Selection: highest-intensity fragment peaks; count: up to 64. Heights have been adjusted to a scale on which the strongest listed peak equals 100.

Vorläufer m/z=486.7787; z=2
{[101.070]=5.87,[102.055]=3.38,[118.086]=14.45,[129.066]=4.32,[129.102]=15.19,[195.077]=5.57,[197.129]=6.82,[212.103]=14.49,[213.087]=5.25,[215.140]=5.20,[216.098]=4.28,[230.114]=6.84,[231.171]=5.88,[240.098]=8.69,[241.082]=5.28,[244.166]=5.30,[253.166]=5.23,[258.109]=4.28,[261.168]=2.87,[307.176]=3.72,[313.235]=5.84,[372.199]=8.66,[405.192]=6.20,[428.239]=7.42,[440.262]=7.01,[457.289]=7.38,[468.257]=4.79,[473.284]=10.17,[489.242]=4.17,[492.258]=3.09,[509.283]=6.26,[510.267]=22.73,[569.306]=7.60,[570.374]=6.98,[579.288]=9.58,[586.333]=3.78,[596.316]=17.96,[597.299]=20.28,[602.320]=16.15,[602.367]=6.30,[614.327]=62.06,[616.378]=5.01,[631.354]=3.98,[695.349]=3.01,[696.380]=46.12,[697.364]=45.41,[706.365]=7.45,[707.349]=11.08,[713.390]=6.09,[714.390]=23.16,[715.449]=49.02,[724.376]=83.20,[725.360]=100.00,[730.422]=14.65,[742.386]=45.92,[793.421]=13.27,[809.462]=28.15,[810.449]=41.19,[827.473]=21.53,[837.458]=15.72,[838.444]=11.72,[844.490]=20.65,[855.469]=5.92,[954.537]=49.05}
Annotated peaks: 101.070 is a1+; 102.055 is imm. E; 118.086 is y1+; 216.098 is internal SQ; 230.114 is a2+; 231.171 is y2+; 240.098 is b2-H2O+; 241.082 is b2-NH3+; 258.109 is b2+; 372.199 is internal RSQ; 428.239 is b7++; 509.283 is b4-H2O+; 510.267 is b4-NH3+; 586.333 is a5+; 596.316 is b5-H2O+; 597.299 is b5-NH3+; 602.367 is y5+; 614.327 is b5+; 714.390 is a6+; 715.449 is y6+; 724.376 is b6-H2O+; 725.360 is b6-NH3+; 742.386 is b6+; 827.473 is a7+; 837.458 is b7-H2O+; 838.444 is b7-NH3+; 844.490 is y7+; 855.469 is b7+
Likeliest peptide: QEIRSQIV
Confidence: high, 99%
PTMs: none; Calculated monoisotopic mass: 971.5400 Da; Precursor error: +2.9 ppm; Explained intensity: 57%; Backbone bonds with an ion: 6 of 7; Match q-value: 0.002; Measured neutral mass: 971.543 Da

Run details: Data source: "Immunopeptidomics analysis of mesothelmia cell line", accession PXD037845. The biological source of the sample is Homo sapiens. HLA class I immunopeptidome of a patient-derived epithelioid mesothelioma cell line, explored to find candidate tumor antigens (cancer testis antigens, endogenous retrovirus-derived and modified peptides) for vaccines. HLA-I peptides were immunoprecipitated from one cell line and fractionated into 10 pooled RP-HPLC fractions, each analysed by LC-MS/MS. The peptides were analyzed without enzymatic digestion. The mass spectrometer used for acquisition was Orbitrap Fusion.